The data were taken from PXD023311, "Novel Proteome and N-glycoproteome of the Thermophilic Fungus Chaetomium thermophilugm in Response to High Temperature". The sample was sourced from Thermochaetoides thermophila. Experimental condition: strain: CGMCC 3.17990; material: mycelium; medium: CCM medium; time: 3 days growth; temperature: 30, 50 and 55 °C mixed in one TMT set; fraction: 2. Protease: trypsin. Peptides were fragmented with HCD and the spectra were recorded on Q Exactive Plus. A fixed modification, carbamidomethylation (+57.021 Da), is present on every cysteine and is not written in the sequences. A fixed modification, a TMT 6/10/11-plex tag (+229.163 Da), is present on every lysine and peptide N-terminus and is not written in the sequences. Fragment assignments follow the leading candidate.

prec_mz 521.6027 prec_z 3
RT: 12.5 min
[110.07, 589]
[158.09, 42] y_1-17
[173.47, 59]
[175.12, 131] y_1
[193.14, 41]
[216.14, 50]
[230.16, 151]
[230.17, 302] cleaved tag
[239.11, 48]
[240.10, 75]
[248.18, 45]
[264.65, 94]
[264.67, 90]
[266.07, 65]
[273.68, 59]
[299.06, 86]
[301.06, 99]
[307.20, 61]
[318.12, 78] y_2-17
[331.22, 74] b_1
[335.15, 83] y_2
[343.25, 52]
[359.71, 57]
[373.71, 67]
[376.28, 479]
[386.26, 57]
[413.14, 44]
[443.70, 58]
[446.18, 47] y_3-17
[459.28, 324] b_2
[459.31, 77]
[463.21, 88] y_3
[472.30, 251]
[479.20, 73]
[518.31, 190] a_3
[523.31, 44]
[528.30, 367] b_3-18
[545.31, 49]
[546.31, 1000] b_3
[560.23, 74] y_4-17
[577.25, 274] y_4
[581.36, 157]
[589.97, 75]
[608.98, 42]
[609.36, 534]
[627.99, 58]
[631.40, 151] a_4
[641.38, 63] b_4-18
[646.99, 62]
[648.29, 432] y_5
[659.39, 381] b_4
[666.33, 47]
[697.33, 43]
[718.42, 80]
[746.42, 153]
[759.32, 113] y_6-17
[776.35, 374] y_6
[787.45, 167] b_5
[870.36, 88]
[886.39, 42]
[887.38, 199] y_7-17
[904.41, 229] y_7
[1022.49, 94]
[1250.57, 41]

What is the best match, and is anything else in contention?
#1 TQSIQQANQCR, probability 0.99

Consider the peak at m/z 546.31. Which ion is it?
The signal at m/z 546.31 is annotated b_3: the first 3 residues (TQS), charge 1+.